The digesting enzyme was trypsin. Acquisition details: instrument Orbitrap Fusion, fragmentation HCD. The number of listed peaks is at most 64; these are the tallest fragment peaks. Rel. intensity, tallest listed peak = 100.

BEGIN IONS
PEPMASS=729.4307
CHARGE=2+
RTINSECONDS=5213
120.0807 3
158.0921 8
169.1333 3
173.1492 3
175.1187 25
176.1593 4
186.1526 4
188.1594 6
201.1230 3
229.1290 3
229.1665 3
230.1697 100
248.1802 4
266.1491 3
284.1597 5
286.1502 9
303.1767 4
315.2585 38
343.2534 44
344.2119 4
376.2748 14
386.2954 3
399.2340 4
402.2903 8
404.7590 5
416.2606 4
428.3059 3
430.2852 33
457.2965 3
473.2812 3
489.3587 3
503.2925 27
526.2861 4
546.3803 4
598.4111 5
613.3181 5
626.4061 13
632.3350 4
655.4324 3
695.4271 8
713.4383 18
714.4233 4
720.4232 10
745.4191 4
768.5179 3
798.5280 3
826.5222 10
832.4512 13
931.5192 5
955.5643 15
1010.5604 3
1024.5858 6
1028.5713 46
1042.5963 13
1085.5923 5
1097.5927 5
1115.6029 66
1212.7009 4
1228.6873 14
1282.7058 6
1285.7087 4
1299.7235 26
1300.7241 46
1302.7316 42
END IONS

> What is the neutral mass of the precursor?
By the relation M = (m/z − 1.00728) × 2, M is 1456.847 Da.

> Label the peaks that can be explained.
175.12 (y_1), 303.18 (y_3), 416.26 (y_4), 503.29 (y_5), 632.34 (y_6), 745.42 (y_7), 832.45 (y_8), 931.52 (y_9), 1028.57 (y_10), 1115.60 (y_11), 343.25 (b_1), 430.29 (b_2), 626.41 (b_4), 713.44 (b_5), 826.52 (b_6), 955.56 (b_7), 1042.60 (b_8), 1212.70 (b_10), 158.09 (y_1-NH3), 229.13 (y_2-NH3), 286.15 (y_3-NH3), 399.23 (y_4-NH3), 1010.56 (y_10-H2O), 1097.59 (y_11-H2O), 695.43 (b_5-H2O), 1024.59 (b_8-H2O), 315.26 (a_1), 402.29 (a_2), 598.41 (a_4), 798.53 (a_6), 720.42 (p-H2O^2), 201.12 (int. SL), 266.15 (int. SPV-H2O), 284.16 (int. SPV), 526.29 (int. PVSLE), 613.32 (int. PVSLES), 230.17 (intact tag)

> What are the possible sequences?
[TMT6plex]-ISPVSLESLGAR - 99%

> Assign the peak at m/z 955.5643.
At m/z 955.5643: b_7, corresponding to the first 7 residues (ISPVSLE), charge 1+.

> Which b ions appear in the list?
b1, b2, b4, b5, b6, b7, b8 and b10.

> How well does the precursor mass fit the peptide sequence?
The theoretical value, m/z 729.4299, yields a relative error of +1.1 ppm.